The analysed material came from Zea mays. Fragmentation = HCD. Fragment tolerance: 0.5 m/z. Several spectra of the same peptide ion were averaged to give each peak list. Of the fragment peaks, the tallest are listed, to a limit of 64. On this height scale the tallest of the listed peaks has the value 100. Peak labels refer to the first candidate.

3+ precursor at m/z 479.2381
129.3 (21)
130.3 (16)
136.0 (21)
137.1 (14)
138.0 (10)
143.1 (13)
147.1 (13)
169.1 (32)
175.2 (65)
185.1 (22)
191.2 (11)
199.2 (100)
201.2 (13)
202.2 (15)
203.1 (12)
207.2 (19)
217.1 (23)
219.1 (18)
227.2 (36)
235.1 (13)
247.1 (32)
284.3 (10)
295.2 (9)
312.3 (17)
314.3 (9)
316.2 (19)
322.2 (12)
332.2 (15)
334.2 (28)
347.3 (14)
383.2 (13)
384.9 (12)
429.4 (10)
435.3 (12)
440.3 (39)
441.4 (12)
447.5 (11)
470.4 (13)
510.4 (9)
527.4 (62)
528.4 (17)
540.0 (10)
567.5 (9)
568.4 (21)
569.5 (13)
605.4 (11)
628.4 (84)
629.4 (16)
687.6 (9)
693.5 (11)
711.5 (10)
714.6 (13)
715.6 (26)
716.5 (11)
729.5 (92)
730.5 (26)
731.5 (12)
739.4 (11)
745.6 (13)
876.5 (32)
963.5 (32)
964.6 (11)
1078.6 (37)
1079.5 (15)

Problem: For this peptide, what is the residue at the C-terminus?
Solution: The residue is arginine (R).

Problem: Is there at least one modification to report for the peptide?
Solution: None.

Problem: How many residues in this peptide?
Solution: A total of 13 residues.

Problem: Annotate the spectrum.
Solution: y1 +R (175.2), y2 +H (312.3), y3 +A (383.2), y4 +G (440.3), y5 +S (527.4), y6 +T (628.4), y7 +T (729.5), y8 +F (876.5), y9 +S (963.5), y10 +D (1078.6), y10^2 (540.0), y11^2 +M (605.4), b2 +IL (227.2), y5-NH3 (510.4), y7-H2O (711.5), a2 (199.2), y4 isotope (441.4), y5 isotope (528.4), y6 isotope (629.4), y7 isotope (730.5), y9 isotope (964.6), y10 isotope (1079.5)

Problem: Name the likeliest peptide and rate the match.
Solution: ILMDSFTTSGAHR, confident, 99%